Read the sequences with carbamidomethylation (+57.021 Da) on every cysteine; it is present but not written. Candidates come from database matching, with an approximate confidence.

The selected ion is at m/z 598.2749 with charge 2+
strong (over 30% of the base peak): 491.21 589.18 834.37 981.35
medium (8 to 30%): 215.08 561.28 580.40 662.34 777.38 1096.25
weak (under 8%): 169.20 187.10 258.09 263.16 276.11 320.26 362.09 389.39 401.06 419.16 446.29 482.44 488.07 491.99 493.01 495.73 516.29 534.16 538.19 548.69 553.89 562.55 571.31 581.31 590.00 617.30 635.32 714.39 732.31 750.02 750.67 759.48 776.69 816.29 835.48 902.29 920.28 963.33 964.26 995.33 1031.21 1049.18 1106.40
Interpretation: VDFGDTDGLEK (confidence 0.99)
Chemical formula: C51H78N12O21
Calculated mass: 1194.5404 Da
Precursor error: -4.3 ppm
Cleavages seen: 8 of 10
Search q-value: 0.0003
Observed mass: 1194.535 Da
Order taken from the database: G8-L9, E10-K11
Peak annotations:
- y2, 276.11
- y4, 446.29
- y5, 561.28
- y6, 662.34
- y7, 777.38
- y8, 834.37
- y9, 981.35
- y9^2, 491.21
- y10, 1096.25
- y10^2, 548.69
- b2, 215.08
- b3, 362.09
- b4, 419.16
- b5, 534.16
- b6, 635.32
- b9, 920.28
- y8-18, 816.29
- y9-18, 963.33
- b4-18, 401.06
- b5-18, 516.29
- b6-18, 617.30
- b9-18, 902.29
- a2, 187.10
- p-18^2, 589.18
- y8 M+1, 835.48
- y9-18 M+1, 964.26

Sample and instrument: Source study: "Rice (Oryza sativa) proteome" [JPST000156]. The sample material stems from Oryza sativa. The sample: material: undifferentiated cultured cells; extract: tryptic digest; fraction: IEF fraction 1. Proteolysis was carried out with trypsin. What were the spectra measured on? LTQ Orbitrap. Fragment masses are of low resolution, good to about 0.5 m/z.